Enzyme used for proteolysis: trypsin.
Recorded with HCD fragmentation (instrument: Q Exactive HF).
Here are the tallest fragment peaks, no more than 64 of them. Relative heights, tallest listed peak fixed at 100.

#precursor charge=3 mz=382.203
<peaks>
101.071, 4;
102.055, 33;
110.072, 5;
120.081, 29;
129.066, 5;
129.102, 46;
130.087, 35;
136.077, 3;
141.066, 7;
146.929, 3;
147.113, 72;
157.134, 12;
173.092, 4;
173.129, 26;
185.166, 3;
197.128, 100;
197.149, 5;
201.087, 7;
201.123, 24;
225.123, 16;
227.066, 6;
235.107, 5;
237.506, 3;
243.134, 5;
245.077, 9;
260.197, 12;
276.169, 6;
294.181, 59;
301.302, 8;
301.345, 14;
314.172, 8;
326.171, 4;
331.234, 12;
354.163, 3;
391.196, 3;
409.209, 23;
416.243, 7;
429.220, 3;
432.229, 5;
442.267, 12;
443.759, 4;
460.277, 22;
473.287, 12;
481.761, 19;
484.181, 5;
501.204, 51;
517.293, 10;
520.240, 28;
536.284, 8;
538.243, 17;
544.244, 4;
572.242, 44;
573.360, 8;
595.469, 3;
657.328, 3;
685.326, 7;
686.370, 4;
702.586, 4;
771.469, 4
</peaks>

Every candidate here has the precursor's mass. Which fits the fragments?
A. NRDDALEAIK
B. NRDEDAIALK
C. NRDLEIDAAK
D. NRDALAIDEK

A; NRDDALEAIK. Ion matches (b and y): 9 for A, 4 for B, 3 for C and 2 for D.

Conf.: 0.99
Fragment annotation:
- y1, 147.113
- b4, 501.204
- y1-H2O, 129.102
- b5, 572.242
- y1-NH3, 130.087
- E immonium, 102.055
- y4, 460.277
- y2, 260.197
- y3, 331.234
- y4-H2O, 442.267
- y5, 573.360
- ALE internal, 314.172
- b6, 685.326
- b4-NH3, 484.181
- a5, 544.244
- a6, 657.328
- b2²⁺, 136.077
- y8-NH3²⁺, 429.220